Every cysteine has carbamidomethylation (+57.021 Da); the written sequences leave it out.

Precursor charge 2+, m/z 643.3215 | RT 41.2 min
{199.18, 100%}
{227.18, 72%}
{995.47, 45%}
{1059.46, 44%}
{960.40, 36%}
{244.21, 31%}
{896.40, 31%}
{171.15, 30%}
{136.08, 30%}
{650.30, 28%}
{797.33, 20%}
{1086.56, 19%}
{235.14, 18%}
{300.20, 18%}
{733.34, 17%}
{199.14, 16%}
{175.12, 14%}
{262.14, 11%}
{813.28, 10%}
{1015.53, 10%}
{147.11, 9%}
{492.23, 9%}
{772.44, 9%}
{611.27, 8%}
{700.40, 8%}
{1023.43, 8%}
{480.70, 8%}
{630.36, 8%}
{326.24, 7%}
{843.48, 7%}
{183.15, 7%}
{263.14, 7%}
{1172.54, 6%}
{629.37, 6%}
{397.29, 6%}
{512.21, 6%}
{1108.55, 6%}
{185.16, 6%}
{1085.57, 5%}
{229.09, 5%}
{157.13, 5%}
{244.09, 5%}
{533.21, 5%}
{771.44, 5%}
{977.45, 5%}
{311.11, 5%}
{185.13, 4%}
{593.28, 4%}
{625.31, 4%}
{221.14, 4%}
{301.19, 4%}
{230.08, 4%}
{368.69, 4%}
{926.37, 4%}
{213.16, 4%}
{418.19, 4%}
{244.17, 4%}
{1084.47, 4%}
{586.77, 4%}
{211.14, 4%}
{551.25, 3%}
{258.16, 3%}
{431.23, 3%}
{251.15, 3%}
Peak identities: y1 +K (147.11); y2 +D (262.14); y4 +TE (492.23); y5 +T (593.28); y6 +G (650.30); y7 +M[Oxidation] (797.33); y8 +Y (960.40); y8 2+ (480.70); y9 +V (1059.46); y10 +I (1172.54); y10 2+ (586.77); b2 +II (227.18); b3 +V (326.24); y7-CH4SO (733.34); y8-CH4SO (896.40); y9-CH4SO (995.47); y10-CH4SO (1108.55); a2 (199.18); IV-CO internal (185.16); IV internal (213.16); VY-CO internal (235.14); VY internal (263.14); YM[Oxidation] internal (311.11); immonium Y (136.08)
Best match: IIVYM[Oxidation]GTTEDK (0.99)
Calculated mass: 1284.6272 Da
Mass error: +1.0 ppm
Matched intensity: 63%
Backbone bonds with an ion: 9 of 10
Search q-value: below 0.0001
Source protein: NAD(+) diphosphatase (EHI_050760, C4LTU6)
Measured neutral mass: 1284.628 Da
Further peaks fit a co-eluting peptide: VVAGDAAAGASLGPK/2 at m/z 642.35, with b2 (199.14); y2 (244.17); y3 (301.19); y7 (629.37); y8 (700.40); y9 (771.44)

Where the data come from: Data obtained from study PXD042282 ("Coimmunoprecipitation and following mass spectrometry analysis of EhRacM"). The sample was sourced from Entamoeba histolytica HM-1:IMSS. Conditions of this sample: strain: HM-1:IMSS; material: trophozoites; genotype: empty vector (pEhEx-HA mock); treatment: DSP crosslinking; medium: BIS medium; extract: anti-HA co-immunoprecipitation eluate. The digesting enzyme was trypsin. Acquisition was done on Orbitrap Fusion Lumos.